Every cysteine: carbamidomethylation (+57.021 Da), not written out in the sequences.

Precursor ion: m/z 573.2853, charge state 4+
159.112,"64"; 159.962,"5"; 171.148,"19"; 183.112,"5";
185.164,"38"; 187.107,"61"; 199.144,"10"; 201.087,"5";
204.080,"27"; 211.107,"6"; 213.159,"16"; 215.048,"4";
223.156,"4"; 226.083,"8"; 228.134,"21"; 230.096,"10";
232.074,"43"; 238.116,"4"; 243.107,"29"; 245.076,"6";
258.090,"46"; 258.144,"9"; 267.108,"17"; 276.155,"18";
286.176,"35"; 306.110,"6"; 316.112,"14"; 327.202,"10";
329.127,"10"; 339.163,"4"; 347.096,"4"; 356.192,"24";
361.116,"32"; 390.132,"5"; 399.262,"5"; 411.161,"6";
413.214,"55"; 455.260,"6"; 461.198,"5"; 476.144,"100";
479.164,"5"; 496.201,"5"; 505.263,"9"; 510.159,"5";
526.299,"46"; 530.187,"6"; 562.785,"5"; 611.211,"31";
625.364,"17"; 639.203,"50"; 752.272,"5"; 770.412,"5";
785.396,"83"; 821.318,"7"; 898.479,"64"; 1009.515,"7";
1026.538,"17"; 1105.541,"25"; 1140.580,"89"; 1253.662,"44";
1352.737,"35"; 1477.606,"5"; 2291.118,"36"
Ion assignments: 276.155 is y2+ +EK, 413.214 is y3+ +H, 526.299 is y4+ +L, 625.364 is y5+ +V, 785.396 is y6+ +C, 898.479 is y7+ +L, 1026.538 is y8+ +Q, 1140.580 is y9+ +N, 1253.662 is y10+ +L, 1352.737 is y11+ +V, 232.074 is b2+ +CA, 361.116 is b3+ +E, 476.144 is b4+ +D, 639.203 is b5+ +Y, 258.144 is y2-H2O+, 1009.515 is y8-NH3+, 505.263 is y8-NH3++, 821.318 is b7-H2O+, 204.080 is a2+, 611.211 is a5+, 159.112 is int(SV-CO), 171.148 is int(VV-CO), 185.164 is int(VL-CO), 187.107 is int(SV), 199.144 is int(VV), 201.087 is int(AE), 213.159 is int(VL), 228.134 is int(LN), 243.107 is int(NQ), 245.076 is int(ED), 267.108 is int(HE), 286.176 is int(SVV), 316.112 is int(AED), 327.202 is int(VLN), 356.192 is int(LNQ), 399.262 is int(LSVV), 455.260 is int(VLNQ)
Likeliest peptide: CAEDYLSVVLNQLCVLHEK
Probability correct: 99%
Mods: only the fixed ones | Theoretical neutral mass: 2289.1133 Da | Backbone bonds with an ion: 14 of 18 | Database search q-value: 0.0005 | Protein match: Albumin (ALB, P02768) | Location: 472-490 | Neutral mass: 2289.112 Da | Residues whose order the peaks leave open: C1-A2, L6-V8, E18-K19

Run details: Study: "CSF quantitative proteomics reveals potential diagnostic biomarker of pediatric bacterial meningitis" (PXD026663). Species of origin: Homo sapiens. Conditions of this sample: material: cerebrospinal fluid. Enzyme: trypsin. Recorded on Q Exactive. Charge deconvolution was applied to those fragments whose charge was readable.